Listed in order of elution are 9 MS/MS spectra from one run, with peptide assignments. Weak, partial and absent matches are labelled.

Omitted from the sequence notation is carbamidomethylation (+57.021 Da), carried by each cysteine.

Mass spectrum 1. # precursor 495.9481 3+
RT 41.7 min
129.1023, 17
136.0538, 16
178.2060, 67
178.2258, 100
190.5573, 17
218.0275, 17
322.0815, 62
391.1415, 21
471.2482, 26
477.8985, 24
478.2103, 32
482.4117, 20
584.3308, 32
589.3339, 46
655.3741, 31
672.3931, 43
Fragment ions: 589.33 y6; 471.25 b4; 584.33 b5 +I; 655.37 b6 +A; 129.10 y1-H2O
Candidates, best first:
- RWAGIAK[GG]GVGTQK 90%
Formula: C65H108N22O18 | Precursor error: +0.9 ppm | Backbone bonds with an ion: 4 of 12 | Protein: Protein DDI1 homolog 2 (DDI2, Q5TDH0) | Observed mass: 1484.822 Da

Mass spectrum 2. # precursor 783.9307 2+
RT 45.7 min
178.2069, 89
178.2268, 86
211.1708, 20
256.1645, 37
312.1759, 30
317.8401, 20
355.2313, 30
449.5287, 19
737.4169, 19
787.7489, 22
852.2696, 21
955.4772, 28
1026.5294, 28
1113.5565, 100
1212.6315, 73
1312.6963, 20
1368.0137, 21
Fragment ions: 312.18 y2 +HR; 955.48 y6; 1026.53 y7 +A; 1113.56 y8 +S; 1212.63 y9 +V; 256.16 b3 +LAA; 355.23 b4 +V
Candidates, best first:
- LAAVVSACK[GG]QLHR 99%
Formula: C66H115N23O19S | Precursor error: +0.5 ppm | Backbone bonds with an ion: 6 of 12 | Protein: DNA-dependent protein kinase catalytic subunit (PRKDC, P78527) | Observed mass: 1565.847 Da

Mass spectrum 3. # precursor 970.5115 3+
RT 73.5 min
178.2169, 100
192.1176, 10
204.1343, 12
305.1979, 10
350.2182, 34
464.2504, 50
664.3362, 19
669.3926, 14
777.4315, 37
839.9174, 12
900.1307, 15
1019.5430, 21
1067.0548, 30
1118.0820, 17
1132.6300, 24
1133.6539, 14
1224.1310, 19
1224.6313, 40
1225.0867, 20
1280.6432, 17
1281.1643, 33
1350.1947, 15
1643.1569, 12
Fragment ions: 204.13 y2 +GK; 464.25 y4 +PY; 664.34 y6 +AE; 1019.54 y8 +K[GG]L; 1132.63 y9 +L; 1224.13 y22++; 1280.64 y23++ +L; 350.22 b3 +VIH; 839.92 b16++; 1067.05 b19++ +VLK[GG]; 1224.63 y22++ isotope
Candidates, best first:
- VIHLSNLPHSGYSDSAVLK[GG]LAEPYGK 90%
Formula: C131H205N35O40 | Precursor error: +1.5 ppm | Backbone bonds with an ion: 9 of 25 | Protein: Matrin-3 (MATR3, P43243) | Observed mass: 2908.513 Da

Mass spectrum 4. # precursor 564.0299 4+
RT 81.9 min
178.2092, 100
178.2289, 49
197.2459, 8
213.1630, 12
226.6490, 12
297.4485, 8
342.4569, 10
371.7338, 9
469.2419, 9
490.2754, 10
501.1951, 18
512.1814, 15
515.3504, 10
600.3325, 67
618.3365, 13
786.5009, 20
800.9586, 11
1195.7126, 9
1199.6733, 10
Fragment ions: 490.28 y4; 618.34 y5 +Q; 1199.67 y9; 600.33 y9++; 501.20 b4; 469.24 int(PK[GG]E)
Candidates, best first:
- HTMMFSATFPK[GG]EIQMLAR 60%
- none of these 40%
Observed mass: 2252.090 Da

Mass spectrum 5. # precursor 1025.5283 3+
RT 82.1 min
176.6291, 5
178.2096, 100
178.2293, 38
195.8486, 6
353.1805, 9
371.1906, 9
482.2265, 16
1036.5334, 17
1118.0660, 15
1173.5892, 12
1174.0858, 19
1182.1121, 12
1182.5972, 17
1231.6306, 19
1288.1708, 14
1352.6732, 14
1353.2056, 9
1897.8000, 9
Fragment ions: 1036.53 y17++; 1118.07 y18++ +Y; 1231.63 y20++ +VQ; 1288.17 y21++ +L; 371.19 b3 +ELQ; 1173.59 y19-NH3++; 353.18 b3-H2O; 482.23 b4-H2O; 1182.60 b10-NH3; 1174.09 y19-NH3++ isotope
Candidates, best first:
- ELQELVQYPVEHPDK[GG]FLKFGMTPSK 50%
- ELQELVQYPVEHPDKFLK[GG]FGMTPSK 30%
- ELQELVQYPVEHPDKFLKFGMTPSK[GG] 10%
Localization is not certain.
Protein: Transitional endoplasmic reticulum ATPase (VCP, P55072) | Observed mass: 3073.563 Da

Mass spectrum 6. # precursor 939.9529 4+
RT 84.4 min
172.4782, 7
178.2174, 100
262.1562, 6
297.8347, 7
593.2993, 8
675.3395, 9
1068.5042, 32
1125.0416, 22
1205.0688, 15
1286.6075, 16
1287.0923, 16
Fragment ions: 1068.50 y18++; 1125.04 y19++ +L; 1205.07 y20++ +C; 1286.61 y21++ +Y; 593.30 b9++
Candidates, best first:
- K[GG]EDIQKETVYCLNDDDETEVLKEDIIQGFR 30%
- KEDIQK[GG]ETVYCLNDDDETEVLKEDIIQGFR 30%
- none of these 40%
Localization is not certain.
Observed mass: 3755.782 Da

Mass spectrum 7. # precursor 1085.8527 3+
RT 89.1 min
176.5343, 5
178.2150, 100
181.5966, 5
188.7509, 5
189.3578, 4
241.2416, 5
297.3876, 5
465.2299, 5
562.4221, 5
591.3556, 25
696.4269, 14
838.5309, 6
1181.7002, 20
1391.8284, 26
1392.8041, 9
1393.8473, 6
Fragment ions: 1181.70 y10; 591.36 y10++; 1391.83 y12 +PL; 696.43 y12++
Candidates, best first:
- TM[Oxidation]LEDLGMDDEGDDDPVPLPNVNAAILK[GG]K 25%
- TMLEDLGM[Oxidation]DDEGDDDPVPLPNVNAAILK[GG]K 25%
- TM[Oxidation]LEDLGMDDEGDDDPVPLPNVNAAILKK[GG] 10%
- none of these 40%
Localization is not certain.
Observed mass: 3254.536 Da

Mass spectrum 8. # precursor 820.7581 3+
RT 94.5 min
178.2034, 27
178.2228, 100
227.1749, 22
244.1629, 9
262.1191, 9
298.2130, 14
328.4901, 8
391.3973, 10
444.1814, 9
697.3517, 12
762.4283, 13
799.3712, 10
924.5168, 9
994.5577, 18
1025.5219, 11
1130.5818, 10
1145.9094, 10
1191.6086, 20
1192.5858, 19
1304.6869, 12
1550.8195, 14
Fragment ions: 244.16 y2 +PK; 762.43 y5 +FK[GG]E; 1191.61 y9; 1304.69 y10 +I; 227.17 b2 +LL; 298.21 b3 +A; 1025.52 b10
Candidates, best first:
- LLALGQGAWDMIDSQVFK[GG]EPK 90%
Formula: C111H174N28O33S | Precursor error: +0.2 ppm | Backbone bonds with an ion: 7 of 20 | Protein: Negative elongation factor B (NELFB, Q8WX92) | Observed mass: 2459.252 Da

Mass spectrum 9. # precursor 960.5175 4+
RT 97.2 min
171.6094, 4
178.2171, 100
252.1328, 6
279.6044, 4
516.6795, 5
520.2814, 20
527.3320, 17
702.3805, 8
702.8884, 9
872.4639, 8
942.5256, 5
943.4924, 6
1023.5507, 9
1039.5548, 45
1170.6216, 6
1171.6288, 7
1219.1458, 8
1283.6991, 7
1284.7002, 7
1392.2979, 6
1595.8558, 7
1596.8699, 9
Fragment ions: 527.33 y5; 1039.55 y10; 520.28 y10++; 702.38 y14++; 1023.55 b9; 1170.62 b10 +F; 1283.70 b11 +L; 171.61 y3-NH3++; 252.13 int(GPP); 702.89 y14++ isotope; 1171.63 b10 isotope; 1284.70 b11 isotope
Candidates, best first:
- DLPALRDELFLQLAK[GG]QTSGPAGPPGLPATQDPAALR 60%
- none of these 40%
Observed mass: 3838.041 Da

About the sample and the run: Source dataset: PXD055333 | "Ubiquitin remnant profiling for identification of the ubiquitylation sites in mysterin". Sampled organism(s): Homo sapiens. The sample: strain: HEK293T; material: cells; genotype: mysterin ATPase mutant (K2426A/K2775A) overexpression; extract: K-ε-GG ubiquitin remnant peptide enrichment. The digesting enzyme was trypsin. MS instrument: Orbitrap Fusion Lumos | fragmentation: HCD.